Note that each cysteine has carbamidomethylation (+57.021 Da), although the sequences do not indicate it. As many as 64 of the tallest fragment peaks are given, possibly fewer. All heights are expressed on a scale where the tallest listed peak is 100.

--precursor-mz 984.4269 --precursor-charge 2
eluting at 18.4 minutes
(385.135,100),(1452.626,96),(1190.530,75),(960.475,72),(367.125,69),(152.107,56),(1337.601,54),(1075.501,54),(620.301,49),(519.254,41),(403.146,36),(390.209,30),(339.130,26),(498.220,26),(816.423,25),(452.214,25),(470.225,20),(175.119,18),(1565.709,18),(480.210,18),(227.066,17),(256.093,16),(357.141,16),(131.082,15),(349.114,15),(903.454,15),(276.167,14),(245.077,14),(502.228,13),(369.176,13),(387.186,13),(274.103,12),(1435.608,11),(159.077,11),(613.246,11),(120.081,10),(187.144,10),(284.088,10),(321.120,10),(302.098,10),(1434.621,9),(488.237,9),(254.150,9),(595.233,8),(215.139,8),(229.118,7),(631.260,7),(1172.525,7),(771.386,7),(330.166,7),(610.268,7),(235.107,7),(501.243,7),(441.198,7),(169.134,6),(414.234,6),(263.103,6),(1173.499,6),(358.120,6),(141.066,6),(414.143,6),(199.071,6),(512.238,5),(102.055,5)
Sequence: EDGTIDFDDGSK(cr)TENTR
Confidence: very high
Modifications: crotonylation on K12
Calculated monoisotopic mass: 1966.8392 Da
Share of listed intensity explained: 72%
Backbone bonds with an ion: 15 of 16
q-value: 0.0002
From protein: Phosphoenolpyruvate carboxykinase (ATP) (pckA, Q8X733)
Location: 317-333
Order taken from the database: E1-D2
Ions assigned: b4-H2O 385.135, y12 1452.626, y10 1190.530, y8 960.475, y11 1337.601, y9 1075.501, y5 620.301, y4 519.254, b4 403.146, y3 390.209, b5-H2O 498.220, y6 816.423, y1 175.119, y13 1565.709, b2-H2O 227.066, internal GT-CO 131.082, y7 903.454, y2 276.167, b2 245.077, y4-NH3 502.228, internal DGTI 387.186, a3 274.103, y12-NH3 1435.608, internal GT 159.077, b6-H2O 613.246, imm(F) 120.081, internal TI-CO 187.144, b3-H2O 284.088, b3 302.098, y12-H2O 1434.621, internal TI 215.139, internal ID 229.118, b6 631.260, y10-H2O 1172.525, internal TID 330.166, internal DF-CO 235.107, y4-H2O 501.243, internal DF 263.103, y10-NH3 1173.499, internal GT-H2O 141.066, a1 102.055

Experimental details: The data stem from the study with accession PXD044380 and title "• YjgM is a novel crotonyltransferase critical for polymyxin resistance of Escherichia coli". The origin of the sample is Escherichia coli. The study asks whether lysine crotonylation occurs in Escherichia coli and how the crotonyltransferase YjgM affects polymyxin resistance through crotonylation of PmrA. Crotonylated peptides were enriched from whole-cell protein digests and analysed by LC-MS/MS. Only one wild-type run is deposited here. Sample conditions: material: whole-cell protein; genotype: wild type; extract: crotonyl-lysine peptide enrichment. Proteins were subjected to digestion with trypsin. Spectra were acquired by HCD fragmentation; the instrument was Q Exactive.